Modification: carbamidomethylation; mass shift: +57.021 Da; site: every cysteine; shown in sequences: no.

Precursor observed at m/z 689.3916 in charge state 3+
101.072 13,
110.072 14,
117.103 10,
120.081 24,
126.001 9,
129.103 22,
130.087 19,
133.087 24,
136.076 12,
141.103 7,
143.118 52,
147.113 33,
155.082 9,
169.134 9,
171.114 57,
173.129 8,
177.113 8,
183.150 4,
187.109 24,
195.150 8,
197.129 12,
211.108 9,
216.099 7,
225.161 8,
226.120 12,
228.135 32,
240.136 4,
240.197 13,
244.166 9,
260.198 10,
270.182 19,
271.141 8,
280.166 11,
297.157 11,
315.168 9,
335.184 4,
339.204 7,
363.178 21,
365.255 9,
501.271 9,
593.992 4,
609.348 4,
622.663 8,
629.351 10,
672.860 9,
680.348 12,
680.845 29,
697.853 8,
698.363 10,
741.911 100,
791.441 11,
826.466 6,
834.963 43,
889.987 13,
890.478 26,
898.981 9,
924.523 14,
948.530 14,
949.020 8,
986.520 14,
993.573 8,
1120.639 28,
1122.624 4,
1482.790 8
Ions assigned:
147.113 y1
260.198 y2
924.523 y8
1120.639 y10
629.351 y11(2+)
741.911 y14(2+)
791.441 y15(2+)
834.963 y16(2+)
948.530 y18(2+)
171.114 b2
270.182 b3
129.103 y1-H2O
130.087 y1-NH3
889.987 y17-H2O(2+)
890.478 y17-NH3(2+)
143.118 a2
155.082 internal-PG
169.134 internal-VP-CO
187.109 internal-SV
197.129 internal-VP
216.099 internal-QS
226.120 internal-PGA
228.135 internal-VQ
297.157 internal-VQS-H2O
315.168 internal-VQS
363.178 internal-PGAH
101.072 Q immonium
110.072 H immonium
120.081 F immonium
136.076 Y immonium
Best hit: AVVQSVPGAHPVPVYAFSIK (very strong, 99%)
Molecular formula: C98H152N24O25 | Theoretical neutral mass: 2065.1360 Da | Error: +8.2 ppm | Share of listed intensity explained: 68% | Source protein: Protein PML (PML, P29590) | Position in protein: 441-460 | Order taken from the database: A1-V2, P7-A9, P11-V12, P13-S18

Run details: The sample material stems from Homo sapiens. Fragmented using HCD.